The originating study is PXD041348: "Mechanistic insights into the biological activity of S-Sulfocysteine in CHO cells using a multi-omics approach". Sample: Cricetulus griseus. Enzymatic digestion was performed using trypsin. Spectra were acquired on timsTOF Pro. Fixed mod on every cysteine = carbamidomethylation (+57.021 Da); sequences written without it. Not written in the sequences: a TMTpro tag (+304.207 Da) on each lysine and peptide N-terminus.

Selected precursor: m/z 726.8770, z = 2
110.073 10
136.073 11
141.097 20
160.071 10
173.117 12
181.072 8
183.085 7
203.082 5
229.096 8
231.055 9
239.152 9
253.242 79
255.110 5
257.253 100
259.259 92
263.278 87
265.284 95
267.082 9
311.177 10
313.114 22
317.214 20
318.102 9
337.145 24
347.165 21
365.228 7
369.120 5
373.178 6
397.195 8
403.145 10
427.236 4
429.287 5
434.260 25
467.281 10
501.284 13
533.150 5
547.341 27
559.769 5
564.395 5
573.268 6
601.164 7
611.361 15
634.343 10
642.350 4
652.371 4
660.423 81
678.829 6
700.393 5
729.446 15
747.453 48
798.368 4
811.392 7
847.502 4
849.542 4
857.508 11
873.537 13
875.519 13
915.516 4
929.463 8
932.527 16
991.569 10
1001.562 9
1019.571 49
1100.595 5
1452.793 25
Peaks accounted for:
* 434.260 = b1 +E
* 547.341 = b2 +L
* 660.423 = b3 +L
* 747.453 = b4 +S
* 875.519 = b5 +Q
* 932.527 = b6 +G
* 1019.571 = b7 +S
* 729.446 = b4-H2O
* 857.508 = b5-H2O
* 915.516 = b6-NH3
* 1001.562 = b7-H2O
* 991.569 = a7
Potential peptides:
1. ELLSQGSVNSD, probability 99%
Modifications: only the fixed ones; Formula: C54[13C]7H102N14[15N]2O24; Precursor error: -2.3 ppm; Bonds covered: 7 of 10; Protein match: Serpin B6 (LOC100760352, A0A8C2M7B0); Residues: 171-181; Measured neutral mass: 1451.739 Da